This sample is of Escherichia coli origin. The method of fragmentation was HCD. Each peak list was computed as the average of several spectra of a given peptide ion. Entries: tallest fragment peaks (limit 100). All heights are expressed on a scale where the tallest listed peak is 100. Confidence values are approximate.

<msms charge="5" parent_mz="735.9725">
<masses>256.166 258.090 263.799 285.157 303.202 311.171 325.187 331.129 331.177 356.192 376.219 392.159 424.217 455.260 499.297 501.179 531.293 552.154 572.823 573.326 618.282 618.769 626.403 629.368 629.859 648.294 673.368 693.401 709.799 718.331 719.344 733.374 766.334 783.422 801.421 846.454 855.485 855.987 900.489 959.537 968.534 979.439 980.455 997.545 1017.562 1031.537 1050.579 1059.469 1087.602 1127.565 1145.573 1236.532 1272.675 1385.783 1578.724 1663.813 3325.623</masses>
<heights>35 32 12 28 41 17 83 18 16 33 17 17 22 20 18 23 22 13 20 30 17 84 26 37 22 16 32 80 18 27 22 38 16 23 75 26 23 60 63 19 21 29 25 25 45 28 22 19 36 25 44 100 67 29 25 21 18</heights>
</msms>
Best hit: KLIRDSGQVFLQPLN[Deamidated]PQYPMIPC[Carbamidomethyl]NESC[Carbamidomethyl]SVVGK [good]
Mods: deamidation on N15, carbamidomethylation on C23 and carbamidomethylation on C27; Elemental formula: C161H259N43O49S3; Monoisotopic mass: 3674.8259 Da; Backbone bonds with an ion: 12 of 31
Peak assignments:
| m/z | ion |
|---|---|
| 256.166 | int(VVG) |
| 258.090 | int(PC[Carbamidomethyl]) |
| 285.157 | int(GQV) |
| 303.202 | y3+ |
| 331.129 | int(NES) |
| 392.159 | int(YPM) |
| 499.297 | b9++ |
| 501.179 | int(PC[Carbamidomethyl]NE) |
| 572.823 | b10++ |
| 618.769 | y11++ |
| 626.403 | b5+ |
| 629.368 | b11++ |
| 629.859 | b11++ 13C |
| 693.401 | b12++ |
| 719.344 | y7-NH3+ |
| 846.454 | b22+++ |
| 855.987 | b15++ |
| 959.537 | b17-H2O++ |
| 968.534 | b17++ |
| 979.439 | y9+ |
| 980.455 | y9+ 13C |
| 1145.573 | y30+++ |
| 1236.532 | y11+ |
| 1385.783 | b12+ |